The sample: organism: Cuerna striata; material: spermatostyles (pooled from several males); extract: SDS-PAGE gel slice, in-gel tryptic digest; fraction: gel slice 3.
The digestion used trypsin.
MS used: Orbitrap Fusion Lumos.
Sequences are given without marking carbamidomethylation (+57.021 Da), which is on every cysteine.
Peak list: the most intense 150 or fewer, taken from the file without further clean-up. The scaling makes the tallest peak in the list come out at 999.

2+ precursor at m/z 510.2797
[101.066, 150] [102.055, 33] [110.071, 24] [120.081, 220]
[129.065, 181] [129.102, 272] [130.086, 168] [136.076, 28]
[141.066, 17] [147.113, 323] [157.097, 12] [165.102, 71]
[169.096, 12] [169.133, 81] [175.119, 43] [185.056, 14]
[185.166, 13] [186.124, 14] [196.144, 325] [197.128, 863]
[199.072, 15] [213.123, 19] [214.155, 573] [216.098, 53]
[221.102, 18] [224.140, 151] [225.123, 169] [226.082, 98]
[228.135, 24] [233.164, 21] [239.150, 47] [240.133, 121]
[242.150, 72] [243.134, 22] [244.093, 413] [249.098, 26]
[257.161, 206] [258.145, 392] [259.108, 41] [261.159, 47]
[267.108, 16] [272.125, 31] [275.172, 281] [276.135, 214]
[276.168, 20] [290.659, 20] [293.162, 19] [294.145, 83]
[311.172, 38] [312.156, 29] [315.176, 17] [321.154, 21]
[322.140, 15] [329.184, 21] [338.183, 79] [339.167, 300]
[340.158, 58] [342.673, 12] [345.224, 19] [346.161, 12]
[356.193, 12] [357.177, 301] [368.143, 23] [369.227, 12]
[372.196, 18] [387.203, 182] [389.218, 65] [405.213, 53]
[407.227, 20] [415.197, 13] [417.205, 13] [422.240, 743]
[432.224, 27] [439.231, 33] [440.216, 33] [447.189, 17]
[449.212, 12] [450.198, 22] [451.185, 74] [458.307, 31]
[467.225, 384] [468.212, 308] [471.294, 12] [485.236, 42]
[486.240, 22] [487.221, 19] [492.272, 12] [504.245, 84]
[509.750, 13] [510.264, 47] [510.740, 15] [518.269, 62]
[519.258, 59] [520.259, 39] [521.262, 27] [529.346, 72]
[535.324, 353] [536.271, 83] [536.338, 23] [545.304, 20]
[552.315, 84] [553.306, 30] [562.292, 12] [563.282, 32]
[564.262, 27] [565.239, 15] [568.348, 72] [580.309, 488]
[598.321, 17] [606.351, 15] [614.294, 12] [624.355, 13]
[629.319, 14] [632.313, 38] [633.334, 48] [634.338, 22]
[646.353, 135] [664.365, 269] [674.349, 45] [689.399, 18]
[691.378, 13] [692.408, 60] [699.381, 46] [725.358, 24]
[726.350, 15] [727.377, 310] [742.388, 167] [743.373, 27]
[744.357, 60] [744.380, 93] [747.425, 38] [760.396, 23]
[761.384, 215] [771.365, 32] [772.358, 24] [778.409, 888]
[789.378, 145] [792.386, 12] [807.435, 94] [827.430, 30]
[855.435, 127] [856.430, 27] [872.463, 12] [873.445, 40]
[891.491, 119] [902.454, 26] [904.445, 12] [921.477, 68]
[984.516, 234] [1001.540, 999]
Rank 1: QINEIFQK [99%]
Mods: none; Chemical formula: C46H74N12O14; Calculated mass: 1018.5447 Da; Precursor mass error: +0.1 ppm; Bonds covered: 7 of 7; Order taken from the database: none
Assigned peaks:
ion	m/z
immonium E	102.06
immonium F	120.08
y1-18	129.10
y1-17	130.09
y1	147.11
a2	214.16
int NE-28	216.10
b2-18	224.14
b2-17	225.12
int NE-18	226.08
int IN	228.14
int IF-28	233.16
b2	242.15
int EI	243.13
int NE	244.09
y2-18	257.16
y2-17	258.15
int IF	261.16
y2	275.17
int FQ	276.14
b3-18	338.18
b3-17	339.17
b3	356.19
int INE	357.18
int IFQ	389.22
y3-17	405.21
y3	422.24
b4-18	467.23
b4-17	468.21
b4	485.24
b4 13C	486.24
int NEIF	504.25
y4	535.32
b5-18	580.31
b5	598.32
y5-18	646.35
y5	664.37
b6-18	727.38
y6-18	760.40
y6-17	761.38
y6	778.41
b7-18	855.44
b7	873.45
y7	891.49